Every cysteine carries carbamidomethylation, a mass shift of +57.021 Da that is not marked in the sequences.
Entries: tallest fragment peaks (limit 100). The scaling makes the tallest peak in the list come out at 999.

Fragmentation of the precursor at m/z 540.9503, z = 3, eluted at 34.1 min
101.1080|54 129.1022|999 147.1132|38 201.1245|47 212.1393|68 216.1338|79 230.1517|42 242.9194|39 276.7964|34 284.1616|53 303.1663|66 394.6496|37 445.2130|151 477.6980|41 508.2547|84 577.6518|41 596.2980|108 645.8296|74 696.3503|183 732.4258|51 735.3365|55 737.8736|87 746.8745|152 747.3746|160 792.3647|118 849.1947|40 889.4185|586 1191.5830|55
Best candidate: KTTVSSKPGGCETIR
Certainty: 0.99
Close rivals: -
Modified residues: only the fixed ones | Chemical formula: C66H117N21O24S | Precursor mass error: -0.6 ppm | Intensity explained: 60% | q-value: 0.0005 | Taxon: Rhizobium johnstonii | Residues whose order the peaks leave open: S5-K7, G10-R15
Matched peaks: 735.3365 -> y6, 792.3647 -> y7, 889.4185 -> y8, 445.2130 -> y8++, 1191.5830 -> y11, 596.2980 -> y11++, 645.8296 -> y12++, 696.3503 -> y13++, 746.8745 -> y14++, 230.1517 -> b2, 732.4258 -> b7, 737.8736 -> y14-H2O++, 212.1393 -> b2-H2O, 101.1080 -> a1, 201.1245 -> int. TV, 216.1338 -> int. SK, 303.1663 -> int. SSK, 747.3746 -> y14++ isotope

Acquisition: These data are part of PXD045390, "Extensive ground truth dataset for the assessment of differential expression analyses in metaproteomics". Digestion of the proteins employed trypsin. Mass spectrometer: Orbitrap Exploris 480. Fragmentation method: HCD.